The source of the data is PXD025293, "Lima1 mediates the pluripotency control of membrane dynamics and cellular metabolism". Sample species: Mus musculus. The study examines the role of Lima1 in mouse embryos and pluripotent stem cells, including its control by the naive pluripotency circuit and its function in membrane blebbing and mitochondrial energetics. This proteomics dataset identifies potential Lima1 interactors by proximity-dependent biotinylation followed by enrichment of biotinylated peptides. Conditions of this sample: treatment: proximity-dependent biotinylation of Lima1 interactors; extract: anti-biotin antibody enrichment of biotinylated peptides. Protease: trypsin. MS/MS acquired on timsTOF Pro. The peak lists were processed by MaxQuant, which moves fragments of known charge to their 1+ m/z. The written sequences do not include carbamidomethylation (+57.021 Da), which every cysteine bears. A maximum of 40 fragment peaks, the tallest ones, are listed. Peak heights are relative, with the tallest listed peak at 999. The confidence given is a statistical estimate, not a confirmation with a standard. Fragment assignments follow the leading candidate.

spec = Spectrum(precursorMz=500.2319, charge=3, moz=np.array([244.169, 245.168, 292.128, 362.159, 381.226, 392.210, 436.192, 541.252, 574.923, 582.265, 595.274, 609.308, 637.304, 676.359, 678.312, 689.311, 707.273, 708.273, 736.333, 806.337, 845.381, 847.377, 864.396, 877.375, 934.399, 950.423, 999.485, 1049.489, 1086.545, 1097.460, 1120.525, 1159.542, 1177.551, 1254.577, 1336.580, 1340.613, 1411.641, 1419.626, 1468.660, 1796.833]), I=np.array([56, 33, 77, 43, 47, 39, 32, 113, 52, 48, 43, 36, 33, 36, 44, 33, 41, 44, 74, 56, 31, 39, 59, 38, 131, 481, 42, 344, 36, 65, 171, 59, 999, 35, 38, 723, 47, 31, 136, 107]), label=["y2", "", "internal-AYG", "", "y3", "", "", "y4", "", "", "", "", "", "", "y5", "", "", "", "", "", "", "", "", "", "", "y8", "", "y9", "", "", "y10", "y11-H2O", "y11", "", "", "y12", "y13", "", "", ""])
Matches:
- SAYGAVSQGHCHPK: 99%
Formula: C63H95N21O20S
Theoretical neutral mass: 1497.6783 Da
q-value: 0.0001
Species: Mus musculus
Precursor neutral mass: 1497.674 Da
Specificity: one end was not made by the enzyme
Residues the ladder does not order: S7-G9, P13-K14